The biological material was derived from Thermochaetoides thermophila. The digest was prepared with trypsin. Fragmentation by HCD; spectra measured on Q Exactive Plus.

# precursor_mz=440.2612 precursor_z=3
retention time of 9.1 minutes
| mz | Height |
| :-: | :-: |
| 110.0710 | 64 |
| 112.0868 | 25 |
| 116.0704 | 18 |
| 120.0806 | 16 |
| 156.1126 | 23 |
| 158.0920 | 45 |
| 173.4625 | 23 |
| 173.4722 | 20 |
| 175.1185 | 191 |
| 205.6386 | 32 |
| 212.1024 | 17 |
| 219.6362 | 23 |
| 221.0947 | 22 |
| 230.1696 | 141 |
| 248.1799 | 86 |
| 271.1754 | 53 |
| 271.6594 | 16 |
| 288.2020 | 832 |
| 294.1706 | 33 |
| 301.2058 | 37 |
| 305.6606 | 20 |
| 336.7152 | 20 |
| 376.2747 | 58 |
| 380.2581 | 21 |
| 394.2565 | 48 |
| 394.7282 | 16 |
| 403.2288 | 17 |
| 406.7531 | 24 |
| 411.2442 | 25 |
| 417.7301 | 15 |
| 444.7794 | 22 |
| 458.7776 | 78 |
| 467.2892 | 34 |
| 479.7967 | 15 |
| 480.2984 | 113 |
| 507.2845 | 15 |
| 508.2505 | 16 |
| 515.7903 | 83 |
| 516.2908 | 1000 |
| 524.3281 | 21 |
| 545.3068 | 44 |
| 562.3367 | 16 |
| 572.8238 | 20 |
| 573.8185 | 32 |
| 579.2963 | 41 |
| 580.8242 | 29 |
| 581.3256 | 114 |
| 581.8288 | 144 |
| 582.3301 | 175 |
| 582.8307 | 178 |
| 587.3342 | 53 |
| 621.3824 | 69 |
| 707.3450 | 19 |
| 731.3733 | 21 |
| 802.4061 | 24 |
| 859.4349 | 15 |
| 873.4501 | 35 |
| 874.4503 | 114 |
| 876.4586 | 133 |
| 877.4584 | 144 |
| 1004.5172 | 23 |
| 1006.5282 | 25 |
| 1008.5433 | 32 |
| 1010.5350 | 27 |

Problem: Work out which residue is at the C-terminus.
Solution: Residue: arginine (R).

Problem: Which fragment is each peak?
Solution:
m/z 112.0868: imm(R-NH3)
m/z 158.0920: y1-NH3
m/z 175.1185: y1
m/z 230.1696: whole tag
m/z 271.1754: y2-NH3
m/z 288.2020: y2
m/z 301.2058: b1
m/z 394.2565: b3++
m/z 403.2288: y3
m/z 458.7776: b4++
m/z 507.2845: b5-H2O++
m/z 516.2908: b5++
m/z 731.3733: internal K(tmt)EED

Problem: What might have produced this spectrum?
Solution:
* (tmt)-AK(tmt)EEDLR: 98%